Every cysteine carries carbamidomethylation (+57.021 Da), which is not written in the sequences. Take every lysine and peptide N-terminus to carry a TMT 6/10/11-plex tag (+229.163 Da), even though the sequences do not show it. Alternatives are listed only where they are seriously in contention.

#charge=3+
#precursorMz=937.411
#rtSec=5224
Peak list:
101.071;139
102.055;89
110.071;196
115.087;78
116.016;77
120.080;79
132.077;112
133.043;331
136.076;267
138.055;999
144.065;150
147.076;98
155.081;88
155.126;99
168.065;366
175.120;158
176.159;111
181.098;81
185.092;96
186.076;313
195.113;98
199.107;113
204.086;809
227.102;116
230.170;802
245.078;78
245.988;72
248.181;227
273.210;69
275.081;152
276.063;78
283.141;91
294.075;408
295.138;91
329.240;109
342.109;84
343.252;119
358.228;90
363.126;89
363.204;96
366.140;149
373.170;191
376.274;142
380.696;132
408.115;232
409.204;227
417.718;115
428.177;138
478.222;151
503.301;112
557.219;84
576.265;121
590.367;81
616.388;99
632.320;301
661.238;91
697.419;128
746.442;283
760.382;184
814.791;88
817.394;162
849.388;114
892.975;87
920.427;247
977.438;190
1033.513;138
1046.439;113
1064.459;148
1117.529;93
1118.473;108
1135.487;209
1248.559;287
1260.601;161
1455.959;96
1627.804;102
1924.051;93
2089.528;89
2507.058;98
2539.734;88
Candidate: WTDQGCSALPSQDEGSGQAVVNCD (fairly high)
Modifications: only the fixed ones; Backbone bonds with an ion: 9 of 23
Matched peaks: [(230.170, "whole tag"), (294.075, "y2"), (133.043, "imm(C(cam))"), (632.320, "b3"), (1248.559, "b9"), (408.115, "y3"), (1135.487, "b8"), (977.438, "b6"), (760.382, "b4"), (817.394, "b5"), (1064.459, "b7"), (101.071, "imm(Q)"), (1046.439, "b7-H2O"), (1118.473, "b8-NH3"), (102.055, "imm(E)"), (276.063, "y2-H2O")]

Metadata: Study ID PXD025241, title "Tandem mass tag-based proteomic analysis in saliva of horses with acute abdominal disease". The sample was sourced from Equus caballus. Recorded for this sample: material: saliva; mixed conditions: acute abdominal disease and healthy horses with pooled internal standard. The protein sample was treated with trypsin for digestion. Instrument used: Q Exactive Plus.